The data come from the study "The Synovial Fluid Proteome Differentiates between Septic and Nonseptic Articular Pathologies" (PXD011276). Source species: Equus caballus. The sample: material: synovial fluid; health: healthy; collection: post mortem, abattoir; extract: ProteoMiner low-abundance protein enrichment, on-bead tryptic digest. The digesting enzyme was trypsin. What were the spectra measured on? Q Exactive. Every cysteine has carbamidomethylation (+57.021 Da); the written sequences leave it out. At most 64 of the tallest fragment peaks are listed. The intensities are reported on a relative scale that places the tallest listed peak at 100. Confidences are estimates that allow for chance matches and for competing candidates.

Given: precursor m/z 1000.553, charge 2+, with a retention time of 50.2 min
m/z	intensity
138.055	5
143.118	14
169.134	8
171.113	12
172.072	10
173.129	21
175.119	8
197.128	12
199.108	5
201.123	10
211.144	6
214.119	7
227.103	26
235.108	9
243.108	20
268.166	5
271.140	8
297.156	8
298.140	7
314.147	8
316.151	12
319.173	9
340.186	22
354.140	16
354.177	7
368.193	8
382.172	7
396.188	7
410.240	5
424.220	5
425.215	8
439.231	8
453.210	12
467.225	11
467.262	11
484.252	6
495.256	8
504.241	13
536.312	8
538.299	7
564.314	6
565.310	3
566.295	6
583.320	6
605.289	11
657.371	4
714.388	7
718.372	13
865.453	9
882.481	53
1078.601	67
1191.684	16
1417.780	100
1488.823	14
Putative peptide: GIVNGAAPELPVPAGGPALGSR (confidence 90%)
Modifications: none; Elemental formula: C88H146N26O27; Calculated monoisotopic mass: 1999.0851 Da; Explained intensity: 70%; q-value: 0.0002; Protein match: Vacuolar proton pump subunit B (ATP6V1B2, F6Y4J0); Position in protein: 8-29; Neutral mass: 1999.091 Da; Order taken from the database: G1-I2, V3-A6, P8-E9, P11-V12, P13-A14, G16-L19, G20-S21
Assignments:
ion	m/z
y1	175.119
y3	319.173
y7	657.371
y8	714.388
y10	882.481
y12	1078.601
y13	1191.684
y15	1417.780
y16	1488.823
b2	171.113
b7	583.320
y10-NH3	865.453
b5-NH3	424.220
b6-NH3	495.256
b7-H2O	565.310
b7-NH3	566.295
a2	143.118
int PV-CO	169.134
int NG	172.072
int PV	197.128
int PE-CO	199.108
int LP	211.144
int VN	214.119
int PE	227.103
int NGA	243.108
int VPA	268.166
int VNG	271.140
int GAAP	297.156
int APE	298.140
int NGAA	314.147
int PEL	340.186
int PELPV	536.312
Further peaks fit a co-eluting peptide: TVDFTQDSNYLLTGGQDK/2 at m/z 1001.48, with b2 201.123, b3 316.151, y5 504.241, y6 605.289, y7 718.372